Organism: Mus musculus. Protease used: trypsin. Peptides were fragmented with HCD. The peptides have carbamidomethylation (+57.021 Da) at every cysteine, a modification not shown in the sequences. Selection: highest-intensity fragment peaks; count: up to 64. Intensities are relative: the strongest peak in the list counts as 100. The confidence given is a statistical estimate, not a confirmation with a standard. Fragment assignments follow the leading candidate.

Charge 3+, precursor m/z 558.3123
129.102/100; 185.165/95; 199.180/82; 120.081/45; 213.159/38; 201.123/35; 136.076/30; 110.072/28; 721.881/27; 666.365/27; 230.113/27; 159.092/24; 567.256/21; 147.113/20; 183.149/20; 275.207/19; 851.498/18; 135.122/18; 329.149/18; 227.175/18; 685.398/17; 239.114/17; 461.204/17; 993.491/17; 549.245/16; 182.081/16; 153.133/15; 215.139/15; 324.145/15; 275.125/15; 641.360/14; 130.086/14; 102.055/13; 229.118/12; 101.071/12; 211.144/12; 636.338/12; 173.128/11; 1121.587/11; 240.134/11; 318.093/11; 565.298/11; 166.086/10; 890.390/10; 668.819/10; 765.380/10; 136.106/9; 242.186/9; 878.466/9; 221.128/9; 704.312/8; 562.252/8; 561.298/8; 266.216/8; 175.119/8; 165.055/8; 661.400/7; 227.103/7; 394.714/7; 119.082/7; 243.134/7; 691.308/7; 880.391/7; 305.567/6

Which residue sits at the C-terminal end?
K, lysine.

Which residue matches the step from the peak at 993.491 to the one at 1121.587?
The gap is 128.096, which matches lysine (K), residue mass 128.095.

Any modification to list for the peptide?
No modifications to list.

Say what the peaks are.
- 129.102: y1-18
- 185.165: a2
- 213.159: b2
- 721.881: y12-18(2+)
- 666.365: y11(2+)
- 147.113: y1
- 275.207: y2
- 993.491: y8
- 130.086: y1-17
- 102.055: immonium E
- 636.338: y5
- 1121.587: y9
- 765.380: y6
- 878.466: y7
- 561.298: y9(2+)

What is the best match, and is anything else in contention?
IVEPLKDIETMEKK - 0.99

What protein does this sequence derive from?
Titin (Ttn, A2ASS6), residues 14525 to 14538.

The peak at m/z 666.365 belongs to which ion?
For m/z 666.365, the assignment is y11(2+): the last 11 residues (PLKDIETMEKK), charge 2+.

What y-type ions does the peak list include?
y1, y2, y5, y6, y7, y8, y9 and y11.

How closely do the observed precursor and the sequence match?
The mass error is +2.0 ppm, as the calculated m/z is 558.3112.